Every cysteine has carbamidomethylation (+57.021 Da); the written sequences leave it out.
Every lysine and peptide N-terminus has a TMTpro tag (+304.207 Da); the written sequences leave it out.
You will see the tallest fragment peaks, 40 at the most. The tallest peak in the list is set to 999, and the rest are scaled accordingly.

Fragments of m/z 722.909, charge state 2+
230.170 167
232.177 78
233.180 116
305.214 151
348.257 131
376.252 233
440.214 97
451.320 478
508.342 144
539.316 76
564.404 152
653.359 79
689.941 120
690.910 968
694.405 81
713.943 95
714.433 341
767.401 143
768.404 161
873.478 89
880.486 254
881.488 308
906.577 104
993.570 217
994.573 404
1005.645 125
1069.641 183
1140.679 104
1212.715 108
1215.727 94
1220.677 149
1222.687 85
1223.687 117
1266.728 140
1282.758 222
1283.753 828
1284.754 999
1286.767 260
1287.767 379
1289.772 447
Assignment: M(ox)LWADGK
Confidence: strong
Molecular formula: C53[13C]14H107N11[15N]4O17S
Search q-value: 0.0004
Source protein: LETM1 domain-containing protein 1 (Letmd1, Q924L1)
Residues: 95-101
Organism: Mus musculus
Measured neutral mass: 1443.803 Da
Peptide ends: one end was not made by the enzyme
Residues whose order the peaks leave open: A4-D5
Annotation:
230.170 167 ?
232.177 78 ?
233.180 116 ?
305.214 151 tag ion
348.257 131 ?
376.252 233 ?
440.214 97 ?
451.320 478 y1
508.342 144 y2
539.316 76 ?
564.404 152 ?
653.359 79 ?
689.941 120 ?
690.910 968 precursor-64^2
694.405 81 y4
713.943 95 ?
714.433 341 ?
767.401 143 ?
768.404 161 ?
873.478 89 b5-64
880.486 254 y5
881.488 308 ?
906.577 104 ?
993.570 217 y6
994.573 404 ?
1005.645 125 ?
1069.641 183 ?
1140.679 104 ?
1212.715 108 ?
1215.727 94 ?
1220.677 149 ?
1222.687 85 ?
1223.687 117 ?
1266.728 140 ?
1282.758 222 ?
1283.753 828 ?
1284.754 999 ?
1286.767 260 ?
1287.767 379 ?
1289.772 447 ?

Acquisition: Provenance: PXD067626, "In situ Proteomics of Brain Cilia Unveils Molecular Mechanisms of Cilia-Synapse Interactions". Source organism: Mus musculus. Recorded for this sample: extract: streptavidin-enriched biotinylated proteins; fraction: fraction 9. Peptides were produced with trypsin as the protease. These are HCD spectra.